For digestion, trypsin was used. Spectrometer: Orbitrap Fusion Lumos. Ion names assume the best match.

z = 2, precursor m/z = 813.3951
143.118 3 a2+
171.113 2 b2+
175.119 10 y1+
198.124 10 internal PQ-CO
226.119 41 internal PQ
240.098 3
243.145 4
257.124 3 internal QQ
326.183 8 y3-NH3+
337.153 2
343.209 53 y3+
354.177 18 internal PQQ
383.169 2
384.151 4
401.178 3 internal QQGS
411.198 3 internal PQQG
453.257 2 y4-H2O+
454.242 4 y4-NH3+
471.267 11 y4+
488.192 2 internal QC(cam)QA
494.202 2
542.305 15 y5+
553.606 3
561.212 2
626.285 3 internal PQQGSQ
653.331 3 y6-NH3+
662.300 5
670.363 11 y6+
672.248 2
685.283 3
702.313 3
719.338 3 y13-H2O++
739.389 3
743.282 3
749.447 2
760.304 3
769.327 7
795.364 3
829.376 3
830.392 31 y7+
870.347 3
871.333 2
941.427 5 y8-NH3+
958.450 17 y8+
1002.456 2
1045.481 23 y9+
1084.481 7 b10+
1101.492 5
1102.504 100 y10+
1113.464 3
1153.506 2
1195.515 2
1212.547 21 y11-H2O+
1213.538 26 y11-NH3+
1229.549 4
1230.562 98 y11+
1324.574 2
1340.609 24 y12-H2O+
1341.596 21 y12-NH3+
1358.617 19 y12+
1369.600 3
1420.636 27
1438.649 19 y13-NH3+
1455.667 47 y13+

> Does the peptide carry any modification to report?
Yes. Modification list: carbamidomethylation on C9.

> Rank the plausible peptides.
VAPQQGSQC(cam)QAQPAR
Chance of being right: 0.99